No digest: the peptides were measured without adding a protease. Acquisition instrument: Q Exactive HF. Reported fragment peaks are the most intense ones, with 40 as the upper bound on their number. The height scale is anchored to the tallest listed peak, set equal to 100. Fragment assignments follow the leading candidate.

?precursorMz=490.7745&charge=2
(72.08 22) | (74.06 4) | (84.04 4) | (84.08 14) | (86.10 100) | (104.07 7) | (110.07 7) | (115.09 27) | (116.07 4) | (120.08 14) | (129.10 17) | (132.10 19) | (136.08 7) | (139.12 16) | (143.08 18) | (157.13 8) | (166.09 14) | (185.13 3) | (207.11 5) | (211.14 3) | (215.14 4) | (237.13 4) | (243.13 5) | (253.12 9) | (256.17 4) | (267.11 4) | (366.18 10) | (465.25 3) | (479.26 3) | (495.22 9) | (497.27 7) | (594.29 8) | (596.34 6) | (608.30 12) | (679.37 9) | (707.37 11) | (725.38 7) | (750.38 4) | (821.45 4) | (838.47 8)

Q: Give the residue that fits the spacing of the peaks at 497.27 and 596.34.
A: The residue mass of valine (V) is 99.07, which matches the gap of 99.07.

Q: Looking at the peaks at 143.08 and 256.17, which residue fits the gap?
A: They sit 113.09 apart, and that matches leucine or isoleucine (L/I) (residue mass 113.08).

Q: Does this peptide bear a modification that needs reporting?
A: No, none.

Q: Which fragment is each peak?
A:
- y1, 132.10
- y4, 497.27
- y5, 596.34
- y6, 725.38
- y7, 838.47
- b2, 143.08
- b3, 256.17
- b7, 750.38
- y4-18, 479.26
- y6-18, 707.37
- a2, 115.09
- AI-28 internal, 157.13
- AI internal, 185.13
- IE-28 internal, 215.14
- VH internal, 237.13
- IE internal, 243.13
- HE internal, 267.11
- EVH internal, 366.18
- VHEV internal, 465.25
- EVHE internal, 495.22
- immonium V, 72.08
- immonium E-18, 84.04
- immonium L/I, 86.10
- immonium H, 110.07

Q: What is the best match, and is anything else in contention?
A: AAIEVHEVL 0.99